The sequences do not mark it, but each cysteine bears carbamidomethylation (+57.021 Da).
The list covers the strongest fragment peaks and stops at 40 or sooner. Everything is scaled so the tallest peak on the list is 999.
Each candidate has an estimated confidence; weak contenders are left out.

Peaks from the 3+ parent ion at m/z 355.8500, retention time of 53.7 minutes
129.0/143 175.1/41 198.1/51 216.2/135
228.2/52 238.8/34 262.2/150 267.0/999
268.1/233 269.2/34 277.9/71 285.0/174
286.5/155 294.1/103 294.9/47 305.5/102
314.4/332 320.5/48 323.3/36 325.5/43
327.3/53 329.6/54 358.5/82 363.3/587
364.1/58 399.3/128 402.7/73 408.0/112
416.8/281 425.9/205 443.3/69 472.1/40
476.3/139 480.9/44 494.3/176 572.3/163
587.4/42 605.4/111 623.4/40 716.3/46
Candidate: SKVQEMTSR [high, 99%]
Modified residues: none
Formula: C42H76N14O16S
Theoretical neutral mass: 1064.5284 Da
Mass error: -0.3 ppm
Intensity explained: 41%
Bonds covered: 6 of 8
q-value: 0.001
Protein match: Acrosomal protein KIAA1210 (KIAA1210, Q9ULL0)
Measured neutral mass: 1064.528 Da
Residues the ladder does not order: S1-K2, V3-Q4
Fragment assignments: 363.3 y3, 416.8 y7-18^2+, 425.9 y7^2+, 494.3 y4, 572.3 b5, 286.5 b5^2+, 262.2 y2, 216.2 b2, 402.7 b7^2+, 443.3 b4, 364.1 y3 M+1, 198.1 b2-18, 480.9 y8-18^2+, 175.1 y1, 623.4 y5

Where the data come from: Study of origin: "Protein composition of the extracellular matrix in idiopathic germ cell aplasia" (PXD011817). Species of origin: Homo sapiens. The study asks which changes in the testicular extracellular matrix accompany idiopathic germ cell aplasia in infertile men. Decellularized ECM from testis tissue of 10 men with idiopathic non-obstructive azoospermia, split into positive sperm retrieval versus germ cell aplasia, was profiled by label-free proteomics in technical triplicate. Sample conditions: material: testis decellularized extracellular matrix; clinical group: idiopathic non-obstructive azoospermia; extract: urea/thiourea/CHAPS/Zwittergent solubilized ECM proteins, tryptic FASP digest. Proteolytic enzyme: trypsin. What were the spectra measured on? LTQ Orbitrap. MS2 resolution: low (0.5 m/z tolerance).